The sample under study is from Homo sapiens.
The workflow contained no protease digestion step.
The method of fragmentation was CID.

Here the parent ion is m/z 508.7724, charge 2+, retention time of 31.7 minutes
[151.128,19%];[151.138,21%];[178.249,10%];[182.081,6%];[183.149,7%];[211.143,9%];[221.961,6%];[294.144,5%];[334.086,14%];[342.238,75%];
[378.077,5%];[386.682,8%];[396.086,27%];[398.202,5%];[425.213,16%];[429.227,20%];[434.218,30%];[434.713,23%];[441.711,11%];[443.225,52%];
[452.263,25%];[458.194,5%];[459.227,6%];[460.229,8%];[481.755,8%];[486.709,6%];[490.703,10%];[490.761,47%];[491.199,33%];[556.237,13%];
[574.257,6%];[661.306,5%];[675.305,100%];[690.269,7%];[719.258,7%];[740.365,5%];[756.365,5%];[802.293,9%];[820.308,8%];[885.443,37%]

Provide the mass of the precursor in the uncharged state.
1015.530 Da, calculated as (m/z − 1.00728) × 2.

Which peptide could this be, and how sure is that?
SRDQSTPII
P(correct): 95%
Runners-up: -

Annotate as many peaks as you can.
342.238 y3 +PII, 574.257 b5, 675.305 b6 +T, 386.682 b7++ +P, 885.443 b8 +I, 443.225 b8++, 434.218 b8-H2O++, 434.713 b8-NH3++, 183.149 internal-PI-CO, 211.143 internal-PI